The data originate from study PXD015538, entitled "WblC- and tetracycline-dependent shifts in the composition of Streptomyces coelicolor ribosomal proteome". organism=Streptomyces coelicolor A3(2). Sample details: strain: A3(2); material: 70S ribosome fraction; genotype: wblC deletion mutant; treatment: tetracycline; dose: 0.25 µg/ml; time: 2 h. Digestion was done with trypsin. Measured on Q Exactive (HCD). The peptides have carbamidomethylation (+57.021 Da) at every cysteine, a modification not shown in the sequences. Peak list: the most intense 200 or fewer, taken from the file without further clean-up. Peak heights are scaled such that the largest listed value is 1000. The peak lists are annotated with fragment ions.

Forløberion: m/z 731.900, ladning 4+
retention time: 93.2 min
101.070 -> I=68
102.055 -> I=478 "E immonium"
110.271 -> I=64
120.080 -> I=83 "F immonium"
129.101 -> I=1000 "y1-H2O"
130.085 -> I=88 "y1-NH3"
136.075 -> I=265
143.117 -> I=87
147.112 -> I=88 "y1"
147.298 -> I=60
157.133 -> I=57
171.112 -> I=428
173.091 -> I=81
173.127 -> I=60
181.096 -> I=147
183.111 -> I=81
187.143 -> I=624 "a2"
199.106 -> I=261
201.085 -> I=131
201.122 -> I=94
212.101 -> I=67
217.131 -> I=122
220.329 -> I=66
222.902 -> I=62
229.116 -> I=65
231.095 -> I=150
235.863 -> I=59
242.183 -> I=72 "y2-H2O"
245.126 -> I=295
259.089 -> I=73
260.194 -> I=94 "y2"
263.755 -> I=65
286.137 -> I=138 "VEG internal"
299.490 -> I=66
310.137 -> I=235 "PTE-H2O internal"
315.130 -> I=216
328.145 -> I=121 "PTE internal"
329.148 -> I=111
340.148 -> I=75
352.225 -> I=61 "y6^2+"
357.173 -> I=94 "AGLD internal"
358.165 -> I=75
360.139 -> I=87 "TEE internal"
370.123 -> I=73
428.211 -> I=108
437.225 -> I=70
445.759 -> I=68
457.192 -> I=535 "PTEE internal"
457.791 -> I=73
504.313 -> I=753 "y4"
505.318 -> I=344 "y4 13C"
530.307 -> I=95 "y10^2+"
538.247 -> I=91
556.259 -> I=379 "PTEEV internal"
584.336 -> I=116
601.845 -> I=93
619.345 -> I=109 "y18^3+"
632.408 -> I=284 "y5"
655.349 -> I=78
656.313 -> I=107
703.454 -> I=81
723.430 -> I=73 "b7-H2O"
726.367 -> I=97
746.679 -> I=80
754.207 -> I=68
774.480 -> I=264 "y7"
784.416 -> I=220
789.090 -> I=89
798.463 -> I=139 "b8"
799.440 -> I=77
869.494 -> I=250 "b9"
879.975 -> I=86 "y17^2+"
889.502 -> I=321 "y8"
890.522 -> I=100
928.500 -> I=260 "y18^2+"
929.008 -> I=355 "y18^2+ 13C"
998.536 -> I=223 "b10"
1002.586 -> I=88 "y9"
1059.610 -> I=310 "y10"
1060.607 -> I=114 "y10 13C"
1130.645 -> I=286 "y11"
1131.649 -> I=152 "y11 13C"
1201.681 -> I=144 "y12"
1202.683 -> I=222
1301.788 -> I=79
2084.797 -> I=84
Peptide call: TIKLVEGGAEAPTEEVVAAGLDAAKPFIK
Conf.: 0.99
Mods: none
Theoretical neutral mass: 2923.5906 Da
Matched intensity: 62%
Bonds covered: 16 of 28
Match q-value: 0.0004
Neutral mass: 2923.571 Da
Stretches of unproven order: T1-G8, T13-V17, P26-F27